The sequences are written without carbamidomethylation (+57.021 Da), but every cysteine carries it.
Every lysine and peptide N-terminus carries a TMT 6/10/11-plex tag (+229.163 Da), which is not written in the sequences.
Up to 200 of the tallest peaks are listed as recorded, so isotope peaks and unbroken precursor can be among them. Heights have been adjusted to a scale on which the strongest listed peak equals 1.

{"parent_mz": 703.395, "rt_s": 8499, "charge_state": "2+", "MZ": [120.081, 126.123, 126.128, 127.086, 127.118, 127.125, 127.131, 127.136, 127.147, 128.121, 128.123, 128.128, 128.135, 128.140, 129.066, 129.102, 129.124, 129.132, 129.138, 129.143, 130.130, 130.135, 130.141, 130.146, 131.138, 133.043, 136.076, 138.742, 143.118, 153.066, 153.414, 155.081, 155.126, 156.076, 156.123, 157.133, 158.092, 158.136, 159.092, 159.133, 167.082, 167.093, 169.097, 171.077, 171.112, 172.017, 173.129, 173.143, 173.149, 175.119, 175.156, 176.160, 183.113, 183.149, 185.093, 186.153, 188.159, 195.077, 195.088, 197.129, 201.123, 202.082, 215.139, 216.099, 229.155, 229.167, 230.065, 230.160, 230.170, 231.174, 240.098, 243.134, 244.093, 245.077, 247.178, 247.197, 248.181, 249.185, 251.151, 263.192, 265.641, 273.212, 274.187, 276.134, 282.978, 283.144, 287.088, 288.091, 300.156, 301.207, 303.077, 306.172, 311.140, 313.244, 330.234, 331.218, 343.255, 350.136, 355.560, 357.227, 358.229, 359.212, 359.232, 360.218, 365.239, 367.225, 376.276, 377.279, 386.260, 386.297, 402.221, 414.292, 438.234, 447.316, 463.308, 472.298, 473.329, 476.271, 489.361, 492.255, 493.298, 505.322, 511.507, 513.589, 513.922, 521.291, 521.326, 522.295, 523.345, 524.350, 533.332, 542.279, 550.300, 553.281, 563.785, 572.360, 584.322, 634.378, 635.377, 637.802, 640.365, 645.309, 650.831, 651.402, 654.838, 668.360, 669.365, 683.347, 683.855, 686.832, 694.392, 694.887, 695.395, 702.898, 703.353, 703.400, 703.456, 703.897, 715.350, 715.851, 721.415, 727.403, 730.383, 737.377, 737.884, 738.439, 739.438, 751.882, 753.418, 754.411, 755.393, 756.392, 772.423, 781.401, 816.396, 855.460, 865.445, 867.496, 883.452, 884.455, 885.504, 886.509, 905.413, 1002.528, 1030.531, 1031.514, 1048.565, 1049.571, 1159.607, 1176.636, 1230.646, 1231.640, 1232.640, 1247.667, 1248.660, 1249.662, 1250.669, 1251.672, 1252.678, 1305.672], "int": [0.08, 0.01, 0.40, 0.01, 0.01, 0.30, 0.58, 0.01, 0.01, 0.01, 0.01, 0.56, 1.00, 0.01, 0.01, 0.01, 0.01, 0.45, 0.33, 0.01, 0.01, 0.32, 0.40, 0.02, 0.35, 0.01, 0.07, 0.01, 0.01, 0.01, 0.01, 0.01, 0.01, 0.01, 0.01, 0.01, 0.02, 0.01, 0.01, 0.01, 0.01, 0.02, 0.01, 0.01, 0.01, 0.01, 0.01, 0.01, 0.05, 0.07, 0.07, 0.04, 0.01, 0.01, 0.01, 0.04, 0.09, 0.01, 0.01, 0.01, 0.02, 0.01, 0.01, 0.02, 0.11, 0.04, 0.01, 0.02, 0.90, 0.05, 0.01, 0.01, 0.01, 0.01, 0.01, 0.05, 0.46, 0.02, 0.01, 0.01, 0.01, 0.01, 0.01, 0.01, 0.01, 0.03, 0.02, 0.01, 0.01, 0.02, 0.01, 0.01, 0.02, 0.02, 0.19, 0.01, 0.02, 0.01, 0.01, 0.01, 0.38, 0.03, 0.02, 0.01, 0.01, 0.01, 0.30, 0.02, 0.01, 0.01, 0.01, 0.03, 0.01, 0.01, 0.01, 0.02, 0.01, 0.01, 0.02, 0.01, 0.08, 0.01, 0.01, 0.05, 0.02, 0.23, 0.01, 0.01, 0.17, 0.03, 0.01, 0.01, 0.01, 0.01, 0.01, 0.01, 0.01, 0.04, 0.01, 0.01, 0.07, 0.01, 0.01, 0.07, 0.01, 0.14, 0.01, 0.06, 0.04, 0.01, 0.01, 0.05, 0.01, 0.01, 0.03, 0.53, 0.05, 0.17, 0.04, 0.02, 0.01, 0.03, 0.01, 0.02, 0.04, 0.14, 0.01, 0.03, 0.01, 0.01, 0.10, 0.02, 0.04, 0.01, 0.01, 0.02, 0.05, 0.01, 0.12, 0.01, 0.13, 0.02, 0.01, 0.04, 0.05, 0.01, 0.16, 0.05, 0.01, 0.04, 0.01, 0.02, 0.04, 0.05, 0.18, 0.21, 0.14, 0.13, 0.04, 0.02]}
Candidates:
  QYFSQFK (99%)
Elemental formula: C62[13C]8H102N12[15N]2O16; Monoisotopic mass: 1404.7807 Da; Intensity explained: 73%; Organism: Homo sapiens; Neutral mass: 1404.775 Da; Order taken from the database: none
What each peak is: reporter (128.14), intact tag (230.17), reporter (127.13), reporter (128.13), prec++ (703.40), reporter (129.13), reporter (130.14), reporter (126.13), b1+ (358.23), reporter (131.14), reporter (129.14), reporter (130.14), y1+ (376.28), reporter (127.13), b2+ (521.29), a1+ (330.23), prec++ 13C (703.90), y2+ (523.35), y6+ (1048.57), y4+ (738.44), b3+ (668.36), y5+ (885.50), b5+ (883.45), b4+ (755.39), F immonium (120.08), a2+ (493.30), y3+ (651.40), a3+ (640.37), Y immonium (136.08), y6+ 13C (1049.57), intact tag 13C (231.17), b5-H2O+ (865.45), prec-NH3++ (694.89), y3-NH3+ (634.38), y2+ 13C (524.35), internal YF-CO (283.14), y1+ 13C (377.28), y5+ 13C (886.51), b4-H2O+ (737.38), b4+ 13C (756.39), a5+ (855.46), b1+ 13C (359.23), internal SQ (216.10), reporter (130.15), internal YF (311.14), y4+ 13C (739.44), prec-NH3++ 13C (695.40), reporter (127.14), reporter (128.14), reporter (130.13), reporter (128.12), y5-H2O+ (867.50), b5+ 13C (884.46), b3+ 13C (669.37), reporter (129.14), prec-H2O++ (694.39), y3-NH3+ 13C (635.38), reporter (128.12), b2+ 13C (522.30), y4-NH3+ (721.42), internal QF (276.13), reporter (129.12), reporter (126.12)

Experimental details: The analysed material came from Homo sapiens. Digestion of the proteins employed trypsin. Fragmentation by HCD; spectra measured on Q Exactive.